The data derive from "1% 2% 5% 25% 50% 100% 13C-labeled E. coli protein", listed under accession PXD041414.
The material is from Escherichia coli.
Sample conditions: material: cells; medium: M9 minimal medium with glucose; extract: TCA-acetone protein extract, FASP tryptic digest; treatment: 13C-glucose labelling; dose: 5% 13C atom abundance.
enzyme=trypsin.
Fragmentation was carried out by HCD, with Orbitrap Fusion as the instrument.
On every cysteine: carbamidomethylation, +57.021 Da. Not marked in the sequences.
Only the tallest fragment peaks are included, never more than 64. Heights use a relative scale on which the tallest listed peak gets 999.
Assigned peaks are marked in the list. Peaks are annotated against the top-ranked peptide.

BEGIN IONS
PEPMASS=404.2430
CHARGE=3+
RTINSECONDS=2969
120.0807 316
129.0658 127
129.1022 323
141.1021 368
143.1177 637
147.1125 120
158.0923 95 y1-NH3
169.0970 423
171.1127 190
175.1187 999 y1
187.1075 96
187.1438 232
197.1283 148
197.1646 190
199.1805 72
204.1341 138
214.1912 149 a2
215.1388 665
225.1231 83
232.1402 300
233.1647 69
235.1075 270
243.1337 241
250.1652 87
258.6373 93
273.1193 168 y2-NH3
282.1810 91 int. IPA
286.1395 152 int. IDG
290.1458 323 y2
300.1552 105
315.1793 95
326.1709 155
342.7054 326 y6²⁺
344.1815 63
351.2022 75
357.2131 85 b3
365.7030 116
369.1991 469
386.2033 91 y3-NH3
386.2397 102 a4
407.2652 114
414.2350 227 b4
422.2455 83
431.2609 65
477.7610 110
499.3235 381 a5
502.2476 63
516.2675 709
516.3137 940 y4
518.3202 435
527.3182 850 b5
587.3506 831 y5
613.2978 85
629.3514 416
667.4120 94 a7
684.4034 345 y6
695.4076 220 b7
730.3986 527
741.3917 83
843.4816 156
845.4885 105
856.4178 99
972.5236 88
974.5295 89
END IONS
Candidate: KIDGIPALLDR [0.99]
Mods: none; Theoretical neutral mass: 1209.7081 Da; Matched intensity: 41%; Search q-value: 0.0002